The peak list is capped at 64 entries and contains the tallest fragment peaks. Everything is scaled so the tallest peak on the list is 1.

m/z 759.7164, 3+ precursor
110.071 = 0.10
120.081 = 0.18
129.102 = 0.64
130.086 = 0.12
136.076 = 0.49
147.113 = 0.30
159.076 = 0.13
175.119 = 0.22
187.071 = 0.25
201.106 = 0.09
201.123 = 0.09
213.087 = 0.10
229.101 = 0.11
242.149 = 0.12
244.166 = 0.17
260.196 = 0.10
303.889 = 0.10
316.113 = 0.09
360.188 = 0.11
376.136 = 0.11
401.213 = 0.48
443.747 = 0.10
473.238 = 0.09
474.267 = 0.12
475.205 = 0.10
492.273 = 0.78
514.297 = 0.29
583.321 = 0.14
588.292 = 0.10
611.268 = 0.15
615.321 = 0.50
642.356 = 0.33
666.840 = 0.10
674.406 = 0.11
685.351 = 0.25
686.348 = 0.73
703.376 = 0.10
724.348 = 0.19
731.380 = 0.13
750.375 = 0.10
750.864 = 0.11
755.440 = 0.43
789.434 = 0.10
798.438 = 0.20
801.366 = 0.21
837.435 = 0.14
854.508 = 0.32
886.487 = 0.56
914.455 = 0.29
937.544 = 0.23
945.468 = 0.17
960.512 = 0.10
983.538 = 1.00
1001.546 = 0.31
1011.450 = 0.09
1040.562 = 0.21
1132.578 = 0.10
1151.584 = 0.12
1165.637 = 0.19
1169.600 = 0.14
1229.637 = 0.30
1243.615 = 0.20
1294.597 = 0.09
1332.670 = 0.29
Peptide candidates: {"GSKSPDLLM(+15.99)YQ(+0.98)GPPDTAEIIK": "99%"}
Modifications: oxidation on M9 and deamidation on Q11 | Formula: C100H161N23O35S | Mass error: +1.2 ppm | Bonds covered: 12 of 20 | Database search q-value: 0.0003 | Source protein: Alpha-ketoglutarate dehydrogenase component 4 (KGD4, P82909) | Organism: Homo sapiens | Observed mass: 2276.127 Da | Stretches of unproven order: G1-S4, P5-L7, T16-I19
Peak identities: y1-H2O 129.102; y1-NH3 130.086; Y immonium 136.076; y1 147.113; y2 260.196; b4 360.188; y8 2+ 443.747; b9 2+ 473.238; y9 2+ 492.273; int PPDTAE 611.268; y12 2+ 666.840; y6 674.406; b7 685.351; y7 789.434; b8 798.438; y8 886.487; b9 945.468; y9 983.538; y10 1040.562; y11-H2O 1151.584; y11 1169.600; b12 1294.597; y12 1332.670

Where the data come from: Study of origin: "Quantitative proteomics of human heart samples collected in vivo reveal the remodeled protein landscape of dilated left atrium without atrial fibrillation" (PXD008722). This sample is of Homo sapiens origin. Sample conditions: material: right atrium biopsy; clinical group: mitral valve regurgitation; fraction: 10. Protease: trypsin. The peptide ions were fragmented by HCD; the mass spectrometer was Q Exactive.